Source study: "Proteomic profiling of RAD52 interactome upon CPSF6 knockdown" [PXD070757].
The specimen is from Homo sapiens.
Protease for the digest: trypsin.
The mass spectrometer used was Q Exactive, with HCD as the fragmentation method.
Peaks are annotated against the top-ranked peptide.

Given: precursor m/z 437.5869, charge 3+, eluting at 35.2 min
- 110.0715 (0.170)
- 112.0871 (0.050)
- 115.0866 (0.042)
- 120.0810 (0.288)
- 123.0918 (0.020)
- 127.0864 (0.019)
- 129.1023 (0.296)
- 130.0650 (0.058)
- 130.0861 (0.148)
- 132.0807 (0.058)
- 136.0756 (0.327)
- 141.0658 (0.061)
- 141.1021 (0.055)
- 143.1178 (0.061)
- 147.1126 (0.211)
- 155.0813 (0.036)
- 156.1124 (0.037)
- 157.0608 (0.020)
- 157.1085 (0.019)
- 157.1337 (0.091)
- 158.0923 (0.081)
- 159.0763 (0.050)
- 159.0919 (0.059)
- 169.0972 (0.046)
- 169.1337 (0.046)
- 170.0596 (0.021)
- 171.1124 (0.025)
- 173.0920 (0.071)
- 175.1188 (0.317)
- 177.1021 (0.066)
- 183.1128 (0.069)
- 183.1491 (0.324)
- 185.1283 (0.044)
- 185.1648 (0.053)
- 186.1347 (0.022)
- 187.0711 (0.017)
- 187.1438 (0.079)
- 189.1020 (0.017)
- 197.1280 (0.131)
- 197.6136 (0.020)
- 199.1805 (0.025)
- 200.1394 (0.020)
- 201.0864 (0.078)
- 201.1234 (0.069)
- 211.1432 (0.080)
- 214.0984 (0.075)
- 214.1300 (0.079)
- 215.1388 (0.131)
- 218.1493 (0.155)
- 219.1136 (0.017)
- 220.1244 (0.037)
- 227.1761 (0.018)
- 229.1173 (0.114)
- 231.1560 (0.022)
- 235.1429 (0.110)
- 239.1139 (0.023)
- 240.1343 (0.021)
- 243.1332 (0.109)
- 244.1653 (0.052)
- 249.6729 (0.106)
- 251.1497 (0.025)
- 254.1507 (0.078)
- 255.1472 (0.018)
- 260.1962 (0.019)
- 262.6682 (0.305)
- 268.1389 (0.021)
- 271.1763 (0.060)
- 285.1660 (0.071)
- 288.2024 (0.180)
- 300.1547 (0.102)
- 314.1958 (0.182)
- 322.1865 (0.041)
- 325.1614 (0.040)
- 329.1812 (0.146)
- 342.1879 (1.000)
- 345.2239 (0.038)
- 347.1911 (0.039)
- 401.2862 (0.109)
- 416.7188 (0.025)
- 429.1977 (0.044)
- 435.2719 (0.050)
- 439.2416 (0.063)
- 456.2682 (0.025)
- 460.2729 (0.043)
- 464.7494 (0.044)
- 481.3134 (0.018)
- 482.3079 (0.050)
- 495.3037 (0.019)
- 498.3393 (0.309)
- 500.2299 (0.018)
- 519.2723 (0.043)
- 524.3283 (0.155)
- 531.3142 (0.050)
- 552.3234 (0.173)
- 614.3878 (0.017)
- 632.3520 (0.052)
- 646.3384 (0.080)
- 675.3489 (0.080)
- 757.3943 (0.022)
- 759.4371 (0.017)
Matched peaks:
147.1126 y1 +K
218.1493 y2 +A
347.1911 y3 +E
460.2729 y4 +I
531.3142 y5 +A
646.3384 y6 +D
214.1300 b1 +[+57.0215]-R
342.1879 b2 +Q
439.2416 b3 +P
220.1244 b3^2+
552.3234 b4 +I
129.1023 y1-18
130.0861 y1-17
200.1394 y2-18
201.1234 y2-17
329.1812 y3-18
325.1614 b2-17
186.1347 a1
314.1958 a2
524.3283 a4
300.1547 int LDA
429.1977 int DAIE
112.0871 immonium R-17
Ranked matches: {"[+57.0215]-RQPILDAIEAK": 0.90}
Modified residues: carbamidomethylation on the N-terminus
Molecular formula: C57H99N17O18
Calculated mass: 1309.7354 Da
Share of listed intensity explained: 36%
Bond coverage: 10 of 10